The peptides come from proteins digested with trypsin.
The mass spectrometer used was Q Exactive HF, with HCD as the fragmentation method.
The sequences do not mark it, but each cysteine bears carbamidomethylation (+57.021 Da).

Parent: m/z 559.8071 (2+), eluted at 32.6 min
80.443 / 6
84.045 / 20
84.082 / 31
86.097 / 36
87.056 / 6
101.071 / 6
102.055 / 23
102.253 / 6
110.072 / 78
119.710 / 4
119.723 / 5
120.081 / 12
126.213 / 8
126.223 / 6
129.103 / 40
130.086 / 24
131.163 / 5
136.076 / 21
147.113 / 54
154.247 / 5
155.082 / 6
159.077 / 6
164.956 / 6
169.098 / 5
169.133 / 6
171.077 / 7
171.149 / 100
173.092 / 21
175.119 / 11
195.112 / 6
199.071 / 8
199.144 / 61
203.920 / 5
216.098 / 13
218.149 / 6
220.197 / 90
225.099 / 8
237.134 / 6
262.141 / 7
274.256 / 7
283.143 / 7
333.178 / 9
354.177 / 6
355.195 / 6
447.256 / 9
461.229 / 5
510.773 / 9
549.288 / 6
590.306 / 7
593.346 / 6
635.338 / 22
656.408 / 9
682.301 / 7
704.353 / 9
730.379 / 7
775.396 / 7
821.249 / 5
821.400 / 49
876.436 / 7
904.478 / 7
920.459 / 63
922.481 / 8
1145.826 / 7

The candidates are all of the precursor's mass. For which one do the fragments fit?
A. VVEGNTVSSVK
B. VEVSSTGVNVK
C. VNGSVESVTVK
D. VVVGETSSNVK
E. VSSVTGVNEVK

Option D: VVVGETSSNVK. Matched ions (b and y): 3 for A, 1 for B, 1 for C, 5 for D and 1 for E.

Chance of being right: 0.99
Peak annotations: 147.113 y1, 447.256 y4, 635.338 y6, 821.400 y8, 199.144 b2, 129.103 y1-H2O, 130.086 y1-NH3, 171.149 a2, 84.045 immonium E-H2O, 84.082 immonium K-NH3, 87.056 immonium N, 102.055 immonium E